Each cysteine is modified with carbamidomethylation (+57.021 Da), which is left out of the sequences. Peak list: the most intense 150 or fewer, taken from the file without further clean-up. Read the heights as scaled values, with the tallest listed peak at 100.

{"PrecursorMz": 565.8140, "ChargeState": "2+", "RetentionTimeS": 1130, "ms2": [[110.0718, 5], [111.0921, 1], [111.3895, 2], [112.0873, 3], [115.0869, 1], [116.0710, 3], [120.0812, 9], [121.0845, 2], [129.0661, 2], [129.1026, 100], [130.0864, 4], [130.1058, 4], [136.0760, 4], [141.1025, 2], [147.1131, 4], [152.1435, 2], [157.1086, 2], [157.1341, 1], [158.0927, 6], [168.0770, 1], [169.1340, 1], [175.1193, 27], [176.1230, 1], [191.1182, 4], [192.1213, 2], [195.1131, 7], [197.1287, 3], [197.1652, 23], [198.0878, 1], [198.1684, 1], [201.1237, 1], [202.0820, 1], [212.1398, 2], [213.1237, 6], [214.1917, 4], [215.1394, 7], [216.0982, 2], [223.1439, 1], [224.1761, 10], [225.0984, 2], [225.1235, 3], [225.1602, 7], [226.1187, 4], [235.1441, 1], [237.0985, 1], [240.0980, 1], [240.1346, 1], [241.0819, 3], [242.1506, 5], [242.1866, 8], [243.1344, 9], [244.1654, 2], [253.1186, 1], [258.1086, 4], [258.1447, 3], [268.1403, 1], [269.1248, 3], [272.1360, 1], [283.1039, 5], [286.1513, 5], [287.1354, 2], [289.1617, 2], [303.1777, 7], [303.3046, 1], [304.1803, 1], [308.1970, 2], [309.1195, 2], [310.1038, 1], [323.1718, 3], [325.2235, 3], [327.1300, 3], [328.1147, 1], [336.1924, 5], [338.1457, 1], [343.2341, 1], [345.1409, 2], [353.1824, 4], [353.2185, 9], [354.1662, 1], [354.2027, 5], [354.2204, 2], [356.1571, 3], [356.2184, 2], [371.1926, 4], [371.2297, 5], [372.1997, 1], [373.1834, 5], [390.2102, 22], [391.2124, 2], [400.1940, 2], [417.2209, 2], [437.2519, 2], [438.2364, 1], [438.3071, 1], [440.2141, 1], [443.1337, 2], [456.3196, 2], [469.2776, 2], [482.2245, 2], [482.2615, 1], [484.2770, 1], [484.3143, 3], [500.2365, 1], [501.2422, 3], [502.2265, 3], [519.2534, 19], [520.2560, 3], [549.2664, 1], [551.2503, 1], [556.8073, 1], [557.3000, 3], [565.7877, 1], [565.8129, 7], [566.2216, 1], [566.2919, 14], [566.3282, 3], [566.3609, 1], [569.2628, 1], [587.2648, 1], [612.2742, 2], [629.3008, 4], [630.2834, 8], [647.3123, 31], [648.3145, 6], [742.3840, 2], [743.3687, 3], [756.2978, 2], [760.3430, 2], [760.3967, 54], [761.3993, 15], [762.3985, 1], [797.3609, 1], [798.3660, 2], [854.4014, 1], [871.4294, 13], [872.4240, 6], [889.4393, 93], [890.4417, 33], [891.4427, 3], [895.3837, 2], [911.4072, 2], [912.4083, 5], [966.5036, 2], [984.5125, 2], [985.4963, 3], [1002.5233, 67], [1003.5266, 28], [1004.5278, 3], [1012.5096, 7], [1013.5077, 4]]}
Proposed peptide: KLELQESQR
Chance of being right: 99%
Not ruled out: none close
Mods: none
Molecular formula: C47H83N15O17
Monoisotopic mass: 1129.6091 Da
Precursor mass error: +3.8 ppm
Explained intensity: 64%
Cleavages seen: 8 of 8
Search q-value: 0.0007
Protein: Ciliary rootlet coiled-coil protein 2 (Crocc2, F6XLV1)
Organism: Mus musculus
Peak identities: 112.09 imm R-NH3, 157.11 y1-H2O, 158.09 y1-NH3, 175.12 y1, 176.12 y1 M+1, 198.09 SQ-H2O internal, 214.19 a2, 215.14 LE-CO internal, 216.10 SQ internal, 224.18 b2-H2O, 225.12 LE-H2O internal, 225.16 b2-NH3, 240.10 QE-H2O internal, 242.15 LQ internal, 242.19 b2, 243.13 LE internal, 258.11 QE internal, 286.15 y2-NH3, 303.18 y2, 304.18 y2 M+1, 327.13 QES-H2O internal, 343.23 a3, 345.14 QES internal, 353.18 ELQ-H2O internal, 353.22 b3-H2O, 354.20 b3-NH3, 354.22 b3-H2O M+1, 356.22 LEL internal, 371.19 ELQ internal, 371.23 b3, 372.20 y3-H2O, 373.18 y3-NH3, 390.21 y3, 391.21 y3 M+1, 456.32 a4, 484.28 LELQ internal, 484.31 b4, 500.24 ELQE internal, 501.24 y4-H2O, 502.23 y4-NH3, 519.25 y4, 520.26 y4 M+1, 556.81 precursor-H2O++, 557.30 precursor-NH3++, 565.81 precursor++, 629.30 y5-H2O, 630.28 y5-NH3, 647.31 y5, 648.31 y5 M+1, 742.38 y6-H2O, 743.37 y6-NH3, 760.40 y6, 761.40 y6 M+1, 762.40 y6 M+2, 871.43 y7-H2O, 889.44 y7, 890.44 y7 M+1, 891.44 y7 M+2, 984.51 y8-H2O, 985.50 y8-NH3, 1002.52 y8, 1003.53 y8 M+1, 1004.53 y8 M+2

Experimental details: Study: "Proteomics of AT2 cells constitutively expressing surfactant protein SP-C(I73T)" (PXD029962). The biological material was derived from Mus musculus. Sample conditions: strain: C57BL/6J; material: isolated lung alveolar type 2 cells; genotype: Sftpc I73T knock-in (I73T/CreERT). Digested with trypsin. Fragment spectra were generated by HCD and measured on Q Exactive HF.